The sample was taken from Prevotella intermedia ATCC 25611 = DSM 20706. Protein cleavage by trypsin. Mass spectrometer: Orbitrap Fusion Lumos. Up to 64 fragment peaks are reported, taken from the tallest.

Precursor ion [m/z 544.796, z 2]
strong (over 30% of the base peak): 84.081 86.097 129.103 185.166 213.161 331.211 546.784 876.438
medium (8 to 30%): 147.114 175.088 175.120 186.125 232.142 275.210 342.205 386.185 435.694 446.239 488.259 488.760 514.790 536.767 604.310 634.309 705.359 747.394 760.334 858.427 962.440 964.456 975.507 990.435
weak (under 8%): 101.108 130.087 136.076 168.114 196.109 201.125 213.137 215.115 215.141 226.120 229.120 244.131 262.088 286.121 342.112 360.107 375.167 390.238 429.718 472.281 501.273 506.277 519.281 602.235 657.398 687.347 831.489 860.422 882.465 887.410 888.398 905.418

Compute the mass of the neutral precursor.
That works out to 1087.577 Da: (m/z − 1.00728) × 2.

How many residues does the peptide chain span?
The peptide is 9 residues long.

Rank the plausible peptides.
IVELDEDKK
Reliability: firm, 99%

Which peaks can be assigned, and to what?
{"185.166": "a2", "876.438": "y7", "86.097": "imm L/I", "129.103": "y1-H2O", "213.161": "b2", "84.081": "imm K-NH3", "747.394": "y6", "975.507": "y8", "275.210": "y2", "634.309": "y5", "858.427": "y7-H2O", "147.114": "y1", "342.205": "b3", "488.259": "y8++", "519.281": "y4", "429.718": "y7-H2O++", "390.238": "y3", "130.087": "y1-NH3", "101.108": "imm K", "229.120": "internal VE", "244.131": "internal DK", "360.107": "internal DED", "201.125": "internal VE-CO", "501.273": "y4-H2O"}

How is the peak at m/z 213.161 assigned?
The annotation at m/z 213.161 is b2, which stands for the first 2 residues (IV), charge 1+.